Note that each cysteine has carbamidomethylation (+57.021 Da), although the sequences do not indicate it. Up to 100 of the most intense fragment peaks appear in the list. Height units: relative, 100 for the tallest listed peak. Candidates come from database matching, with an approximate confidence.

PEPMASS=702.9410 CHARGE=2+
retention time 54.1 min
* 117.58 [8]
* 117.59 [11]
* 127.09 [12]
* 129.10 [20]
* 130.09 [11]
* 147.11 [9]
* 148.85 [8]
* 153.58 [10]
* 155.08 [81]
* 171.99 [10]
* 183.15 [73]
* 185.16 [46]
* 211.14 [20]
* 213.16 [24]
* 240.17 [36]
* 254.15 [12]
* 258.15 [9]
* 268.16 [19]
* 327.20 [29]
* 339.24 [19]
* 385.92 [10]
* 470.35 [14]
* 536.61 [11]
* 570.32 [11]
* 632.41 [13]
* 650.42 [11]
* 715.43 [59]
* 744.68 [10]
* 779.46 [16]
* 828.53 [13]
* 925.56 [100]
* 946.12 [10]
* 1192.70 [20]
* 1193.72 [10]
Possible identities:
#1 IVGPIPLPTKIEK, probability 90%
Modified residues: none
Elemental formula: C67H117N15O17
Monoisotopic mass: 1403.8752 Da
Error: -5.5 ppm
Intensity explained: 47%
Bond coverage: 5 of 12
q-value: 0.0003
Protein match: Small ribosomal subunit protein uS10 (rpsJ, A0A0K2G9K4)
Stretches of unproven order: I1-V2, G3-I5, P8-E12
Assignments: 925.56 [y8] | 715.43 [y6] | 185.16 [a2] | 327.20 [int(PTK)] | 213.16 [b2] | 129.10 [y1-H2O] | 268.16 [int(GPI)] | 828.53 [y7] | 254.15 [int(VGP)] | 130.09 [y1-NH3] | 650.42 [int(PLPTKI)] | 147.11 [y1] | 258.15 [y2-H2O]

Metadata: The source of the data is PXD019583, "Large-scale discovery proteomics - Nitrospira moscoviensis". The specimen is from Nitrospira moscoviensis. Experimental condition: run type: fraction series; strain: M-1; genome: NZ_CP011801.1; material: cells; medium: NOB mineral salts medium with nitrite; setting: membrane bioreactor, steady state; extract: soluble protein fraction, high pH reversed-phase fractionated; fraction: high pH fraction 7. The digest was prepared with trypsin. MS used: Q Exactive.